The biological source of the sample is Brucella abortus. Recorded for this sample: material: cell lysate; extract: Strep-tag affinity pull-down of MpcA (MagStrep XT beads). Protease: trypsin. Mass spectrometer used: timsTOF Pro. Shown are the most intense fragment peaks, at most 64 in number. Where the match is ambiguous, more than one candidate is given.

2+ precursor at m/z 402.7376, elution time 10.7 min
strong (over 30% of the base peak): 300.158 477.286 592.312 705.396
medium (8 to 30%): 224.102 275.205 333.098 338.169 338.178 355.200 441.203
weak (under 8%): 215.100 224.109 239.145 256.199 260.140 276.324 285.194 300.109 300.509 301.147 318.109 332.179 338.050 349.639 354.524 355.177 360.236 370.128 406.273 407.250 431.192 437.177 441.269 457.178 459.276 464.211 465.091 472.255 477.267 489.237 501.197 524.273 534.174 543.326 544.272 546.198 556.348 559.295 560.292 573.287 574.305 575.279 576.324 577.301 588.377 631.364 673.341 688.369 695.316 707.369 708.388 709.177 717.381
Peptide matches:
#1 VLDAMKK [0.95]
Source protein: Omp28, immunoreactive 28 kDa outer membrane protein (omp28, F8WJR8) | Residues: 82-88 | Taxon: Brucella abortus | Residues whose order the peaks leave open: A4-M5
Peak annotations:
y4²⁺: 239.145
MK internal: 260.140
y2: 275.205
LDA internal: 300.158
DAM internal: 318.109
y4-H2O: 459.276
y4: 477.286
y5-H2O: 574.305
y5-NH3: 575.279
y5: 592.312
y6-NH3: 688.369
y6: 705.396